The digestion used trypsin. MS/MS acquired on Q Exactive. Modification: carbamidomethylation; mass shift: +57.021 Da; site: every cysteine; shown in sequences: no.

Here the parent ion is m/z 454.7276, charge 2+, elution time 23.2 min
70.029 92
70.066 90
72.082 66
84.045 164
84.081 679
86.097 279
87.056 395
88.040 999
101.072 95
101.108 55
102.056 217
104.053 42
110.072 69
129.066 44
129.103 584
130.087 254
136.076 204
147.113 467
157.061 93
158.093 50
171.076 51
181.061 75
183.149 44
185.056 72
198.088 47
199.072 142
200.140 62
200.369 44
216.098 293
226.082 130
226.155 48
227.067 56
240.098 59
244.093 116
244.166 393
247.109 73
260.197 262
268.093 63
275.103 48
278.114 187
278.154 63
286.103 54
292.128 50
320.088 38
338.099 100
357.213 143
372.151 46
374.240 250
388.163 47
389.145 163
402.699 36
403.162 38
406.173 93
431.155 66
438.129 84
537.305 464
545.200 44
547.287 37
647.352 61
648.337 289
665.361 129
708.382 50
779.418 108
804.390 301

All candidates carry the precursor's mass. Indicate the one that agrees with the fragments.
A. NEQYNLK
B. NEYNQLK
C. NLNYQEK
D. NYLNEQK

The answer is A, NEQYNLK.

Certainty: 0.99
Labelled peaks:
y1: 147.113
y2: 260.197
y3: 374.240
y4: 537.305
y5: 665.361
b2: 244.093
b3: 372.151
y1-H2O: 129.103
y1-NH3: 130.087
y3-NH3: 357.213
y5-NH3: 648.337
b2-H2O: 226.082
b2-NH3: 227.067
a1: 87.056
a2: 216.098
QYN internal: 406.173
immonium E-H2O: 84.045
immonium K-NH3: 84.081
immonium L/I: 86.097
immonium Q: 101.072
immonium K: 101.108
immonium E: 102.056
immonium Y: 136.076